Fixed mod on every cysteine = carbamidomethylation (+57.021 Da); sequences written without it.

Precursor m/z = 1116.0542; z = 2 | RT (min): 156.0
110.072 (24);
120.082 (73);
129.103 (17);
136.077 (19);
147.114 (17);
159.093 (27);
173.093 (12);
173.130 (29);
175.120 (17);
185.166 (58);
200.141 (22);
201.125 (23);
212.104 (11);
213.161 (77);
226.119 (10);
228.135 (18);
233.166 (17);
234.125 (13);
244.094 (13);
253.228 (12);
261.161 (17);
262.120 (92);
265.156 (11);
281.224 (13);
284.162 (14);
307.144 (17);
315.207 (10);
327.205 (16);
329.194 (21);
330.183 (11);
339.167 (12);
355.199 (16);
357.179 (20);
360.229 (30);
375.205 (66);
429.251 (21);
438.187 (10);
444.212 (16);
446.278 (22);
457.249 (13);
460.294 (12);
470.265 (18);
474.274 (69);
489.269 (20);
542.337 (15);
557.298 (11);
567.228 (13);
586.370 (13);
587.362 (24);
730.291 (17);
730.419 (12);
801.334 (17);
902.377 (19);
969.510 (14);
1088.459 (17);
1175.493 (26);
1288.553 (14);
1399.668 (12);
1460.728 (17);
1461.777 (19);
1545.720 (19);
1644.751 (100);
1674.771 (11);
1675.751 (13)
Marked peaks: 147.114 [y1+], 307.144 [y2+], 438.187 [y3+], 567.228 [y4+], 730.291 [y5+], 801.334 [y6+], 902.377 [y7+], 1088.459 [y8+], 1175.493 [y9+], 1644.751 [y14+], 213.161 [b2+], 360.229 [b3+], 474.274 [b4+], 587.362 [b5+], 129.103 [y1-H2O+], 457.249 [b4-NH3+], 185.166 [a2+], 446.278 [a4+], 173.093 [internal-TA], 173.130 [internal-IS-CO], 200.141 [internal-NI-CO], 201.125 [internal-IS], 228.135 [internal-NI], 233.166 [internal-IF-CO], 234.125 [internal-FN-CO], 261.161 [internal-IF], 262.120 [internal-FN], 357.179 [internal-PSTA], 375.205 [internal-IFN], 470.265 [internal-PSTAI], 557.298 [internal-PSTAIS], 120.082 [imm F], 136.077 [imm Y], 159.093 [imm W]
Peptide candidates:
1) VIFNIPSTAISWTAYEMCK - 99%
Molecular formula: C102H155N23O29S2; Precursor error: +6.1 ppm; Bond coverage: 13 of 18; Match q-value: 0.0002; Source protein: Mitochondrial thiamine pyrophosphate carrier 1 (MRS4, Q5A2T7); Protein positions: 298-316; Measured neutral mass: 2230.094 Da; Residues whose order the peaks leave open: V1-I2, P6-I10

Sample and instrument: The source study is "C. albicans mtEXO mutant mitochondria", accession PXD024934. Species of origin: Candida albicans. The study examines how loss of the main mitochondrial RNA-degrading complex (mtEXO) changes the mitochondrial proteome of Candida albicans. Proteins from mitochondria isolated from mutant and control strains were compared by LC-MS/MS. Sample conditions: material: isolated mitochondria; extract: FASP trypsin digest. Proteins were subjected to digestion with trypsin. Measured on LTQ Orbitrap Elite (HCD).